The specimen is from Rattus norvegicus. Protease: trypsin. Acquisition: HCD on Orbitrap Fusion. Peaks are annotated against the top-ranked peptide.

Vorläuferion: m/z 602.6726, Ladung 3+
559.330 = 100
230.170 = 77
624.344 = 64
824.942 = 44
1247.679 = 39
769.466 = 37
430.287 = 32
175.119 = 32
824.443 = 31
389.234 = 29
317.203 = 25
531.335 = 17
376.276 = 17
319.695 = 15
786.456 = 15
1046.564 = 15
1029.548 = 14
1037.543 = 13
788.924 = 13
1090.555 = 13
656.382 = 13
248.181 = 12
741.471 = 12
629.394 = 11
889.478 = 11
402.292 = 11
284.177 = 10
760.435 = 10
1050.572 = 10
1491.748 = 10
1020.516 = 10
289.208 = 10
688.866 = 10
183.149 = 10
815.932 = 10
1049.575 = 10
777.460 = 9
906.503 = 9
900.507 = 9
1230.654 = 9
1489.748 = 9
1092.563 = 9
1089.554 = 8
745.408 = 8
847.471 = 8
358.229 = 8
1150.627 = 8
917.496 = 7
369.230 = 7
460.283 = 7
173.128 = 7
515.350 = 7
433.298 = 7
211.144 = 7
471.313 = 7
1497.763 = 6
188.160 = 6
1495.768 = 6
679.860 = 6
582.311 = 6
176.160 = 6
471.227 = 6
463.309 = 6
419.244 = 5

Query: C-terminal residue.
That is arginine (R).

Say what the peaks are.
175.119 -> y1 +R, 777.460 -> y4 +MNK[TMT6plex], 389.234 -> y4^2+, 906.503 -> y5 +E, 1037.543 -> y6 +M, 1150.627 -> y7 +L, 1247.679 -> y8 +P, 624.344 -> y8^2+, 688.866 -> y9^2+ +E, 745.408 -> y10^2+ +L, 317.203 -> b1 +[TMT6plex]-S, 430.287 -> b2 +L, 559.330 -> b3 +E, 656.382 -> b4 +P, 769.466 -> b5 +L, 900.507 -> b6 +M, 1029.548 -> b7 +E, 515.350 -> y2-17, 629.394 -> y3-17, 760.435 -> y4-17, 889.478 -> y5-17, 1020.516 -> y6-17, 1230.654 -> y8-17, 679.860 -> y9-18^2+, 289.208 -> a1, 402.292 -> a2, 531.335 -> a3, 741.471 -> a5, 183.149 -> PL-28 internal, 211.144 -> PL internal, 471.227 -> EPLM internal, 230.170 -> intact tag

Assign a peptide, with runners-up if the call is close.
[TMT6plex]-SLEPLMEMNK[TMT6plex]R
Confidence: very high, 99%
Runners-up: none

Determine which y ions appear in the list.
y1, y4, y5, y6, y7, y8, y9 and y10.

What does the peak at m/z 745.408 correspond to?
m/z: 745.408 | Ion: y10^2+ | Description: the last 10 residues (LEPLMEMNKR), charge 2+